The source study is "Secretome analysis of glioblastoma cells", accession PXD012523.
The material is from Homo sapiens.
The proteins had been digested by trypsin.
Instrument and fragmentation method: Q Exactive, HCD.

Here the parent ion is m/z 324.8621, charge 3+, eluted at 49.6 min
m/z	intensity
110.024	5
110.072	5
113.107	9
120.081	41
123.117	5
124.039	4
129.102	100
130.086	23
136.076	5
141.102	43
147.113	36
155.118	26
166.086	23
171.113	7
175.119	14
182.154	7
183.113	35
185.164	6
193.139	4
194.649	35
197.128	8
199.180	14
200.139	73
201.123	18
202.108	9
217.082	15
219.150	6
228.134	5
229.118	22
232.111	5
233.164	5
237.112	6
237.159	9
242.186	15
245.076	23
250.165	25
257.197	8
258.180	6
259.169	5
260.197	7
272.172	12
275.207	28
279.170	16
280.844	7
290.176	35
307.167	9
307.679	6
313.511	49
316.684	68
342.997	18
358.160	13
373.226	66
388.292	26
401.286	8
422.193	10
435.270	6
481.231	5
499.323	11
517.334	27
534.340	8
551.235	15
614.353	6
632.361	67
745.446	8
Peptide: NILDELKK
Confidence: low
Close rivals: NILDEIKK (low)
Neutral mass: 971.564 Da
Matched peaks, taking the likeliest candidate: y1-H2O+ (129.10), y1-NH3+ (130.09), y1+ (147.11), y3++ (194.65), a2+ (200.14), int. LD-CO (201.12), int. DE-CO (217.08), b2+ (228.13), int. LD (229.12), int. LK (242.19), int. DE (245.08), y4-H2O++ (250.17), y2-H2O+ (257.20), y2-NH3+ (258.18), y4++ (259.17), y2+ (275.21), y5-H2O++ (307.68), y5++ (316.68), int. LDE (358.16), y6++ (373.23), y3+ (388.29), y4-H2O+ (499.32), y4+ (517.33), y5-H2O+ (614.35), y5+ (632.36), y6+ (745.45)